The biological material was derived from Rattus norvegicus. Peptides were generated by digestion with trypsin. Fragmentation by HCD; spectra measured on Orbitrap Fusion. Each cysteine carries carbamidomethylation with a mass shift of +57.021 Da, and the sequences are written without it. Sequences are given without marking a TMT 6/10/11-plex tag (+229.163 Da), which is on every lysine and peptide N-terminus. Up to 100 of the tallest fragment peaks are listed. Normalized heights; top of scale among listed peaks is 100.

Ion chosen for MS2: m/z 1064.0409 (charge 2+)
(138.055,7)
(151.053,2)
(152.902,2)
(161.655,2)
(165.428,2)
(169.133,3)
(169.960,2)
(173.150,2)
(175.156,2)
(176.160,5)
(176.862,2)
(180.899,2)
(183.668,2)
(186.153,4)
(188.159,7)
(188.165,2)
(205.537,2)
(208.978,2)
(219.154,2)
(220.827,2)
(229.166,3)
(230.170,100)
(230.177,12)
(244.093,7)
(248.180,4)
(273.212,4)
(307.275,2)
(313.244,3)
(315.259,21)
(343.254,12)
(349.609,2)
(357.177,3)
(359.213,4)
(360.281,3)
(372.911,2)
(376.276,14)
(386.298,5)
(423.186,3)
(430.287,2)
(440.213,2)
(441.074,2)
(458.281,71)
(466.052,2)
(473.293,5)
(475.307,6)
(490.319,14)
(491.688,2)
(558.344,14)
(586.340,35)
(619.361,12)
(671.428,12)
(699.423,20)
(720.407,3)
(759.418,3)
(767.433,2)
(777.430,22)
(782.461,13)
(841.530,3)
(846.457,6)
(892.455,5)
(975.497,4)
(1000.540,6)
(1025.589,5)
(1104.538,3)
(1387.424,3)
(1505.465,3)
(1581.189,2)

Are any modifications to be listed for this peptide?
Yes, it is modified: oxidation on M5 and oxidation on M8.

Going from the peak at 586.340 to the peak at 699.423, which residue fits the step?
That is a gap of 113.083, so it matches leucine or isoleucine (L/I) (residue mass 113.084).

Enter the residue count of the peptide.
14 residues.

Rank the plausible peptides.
{"IDQLM(ox)IEM(ox)DGTENK": "confident"}

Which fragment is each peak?
230.170 tag ion | 244.093 internal-DQ | 315.259 a1 | 343.254 b1 | 357.177 internal-DQL | 376.276 y1 | 430.287 a2 | 458.281 b2 | 473.293 y2-NH3 | 490.319 y2 | 558.344 a3 | 586.340 b3 | 619.361 y3 | 671.428 a4 | 699.423 b4 | 720.407 y4 | 759.418 y5-H2O | 777.430 y5 | 782.461 b5-CH4SO | 846.457 b5 | 892.455 y6 | 975.497 y7-CH4SO | 1104.538 y8-CH4SO

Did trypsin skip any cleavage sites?
No missed sites.

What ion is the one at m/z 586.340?
The ion at m/z 586.340 is b3, corresponding to the first 3 residues (IDQ), charge 1+.

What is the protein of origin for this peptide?
Alpha-enolase (Eno1, P04764), residues 90 to 103 (not unique: other genes encoding it, 4).

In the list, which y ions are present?
y1, y2, y3, y4, y5 and y6.